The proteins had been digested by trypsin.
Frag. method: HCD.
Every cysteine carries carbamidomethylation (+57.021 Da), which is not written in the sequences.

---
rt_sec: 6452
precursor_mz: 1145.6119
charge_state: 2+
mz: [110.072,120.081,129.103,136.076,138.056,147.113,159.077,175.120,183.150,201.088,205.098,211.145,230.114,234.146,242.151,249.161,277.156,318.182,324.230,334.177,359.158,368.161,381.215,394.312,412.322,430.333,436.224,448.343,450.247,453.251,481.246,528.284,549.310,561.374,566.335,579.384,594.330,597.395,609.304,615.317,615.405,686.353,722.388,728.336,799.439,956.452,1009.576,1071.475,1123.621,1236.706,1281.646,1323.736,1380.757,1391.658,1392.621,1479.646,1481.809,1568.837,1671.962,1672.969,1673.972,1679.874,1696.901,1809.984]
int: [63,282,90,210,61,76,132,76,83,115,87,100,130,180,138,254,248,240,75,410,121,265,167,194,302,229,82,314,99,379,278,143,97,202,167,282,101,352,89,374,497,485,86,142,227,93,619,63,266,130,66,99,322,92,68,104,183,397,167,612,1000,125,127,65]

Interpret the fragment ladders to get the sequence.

The precursor has m/z 1145.6119 and charge 2+, which gives a neutral mass of 2289.209 Da.

y series (read from the C-terminus; start 19.018, water plus a proton):
y1 147.113: +128.095 = K
y2 234.146: +87.033 = S
y3 381.215: +147.069 = F
y4 528.284: +147.069 = F
y5 615.317: +87.033 = S
y6 686.353: +71.036 = A
y7 799.439: +113.086 = L/I
y9 1009.576: +210.137 = possibly L/I + P
y10 1123.621: +114.045 = N
y11 1236.706: +113.085 = L/I
y12 1323.736: +87.030 = S
y13 1380.757: +57.021 = G
y14 1481.809: +101.052 = T
y15 1568.837: +87.028 = S
y16 1696.901: +128.064 = Q
y17 1809.984: +113.083 = L/I
From the last y ion to the intact peptide (MH+): 480.23 = a gap of unknown composition

From the N-terminus, the b series, with one proton (1.007) as its origin:
b2 277.156: +276.149 = possibly L/I + Y
b3 334.177: +57.021 = G
b4 481.246: +147.069 = F
b5 594.330: +113.084 = L/I
b6 722.388: +128.058 = Q
b ion 1281.646: +559.258 = a gap of unknown composition

Partial sequence: <gap 276.149>GFLQSTGSLN<gap 210.137>LASFFSK. Read L as L or I.

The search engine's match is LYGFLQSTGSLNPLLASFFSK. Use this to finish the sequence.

Gap 276.149 -> LY (276.147)
Gap 210.137 -> PL (210.137)
Peptide mass: 2289.205 Da (calculated).

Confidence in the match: secure
Ions assigned: imm(F) = 120.081; y1-H2O = 129.103; imm(Y) = 136.076; y1 = 147.113; int(TG) = 159.077; int(PL-CO) = 183.150; int(GF) = 205.098; int(PL) = 211.145; y2 = 234.146; int(LQ) = 242.151; a2 = 249.161; b2 = 277.156; int(GFL) = 318.182; int(PLL) = 324.230; b3 = 334.177; int(YGF) = 368.161; y3 = 381.215; a4 = 453.251; b4 = 481.246; y4 = 528.284; a5 = 566.335; b5 = 594.330; y5 = 615.317; y6 = 686.353; b6 = 722.388; y7 = 799.439; y9 = 1009.576; y10 = 1123.621; y11 = 1236.706; b12 = 1281.646; y12 = 1323.736; y13 = 1380.757; y14 = 1481.809; y15 = 1568.837; y16-NH3 = 1679.874; y16 = 1696.901; y17 = 1809.984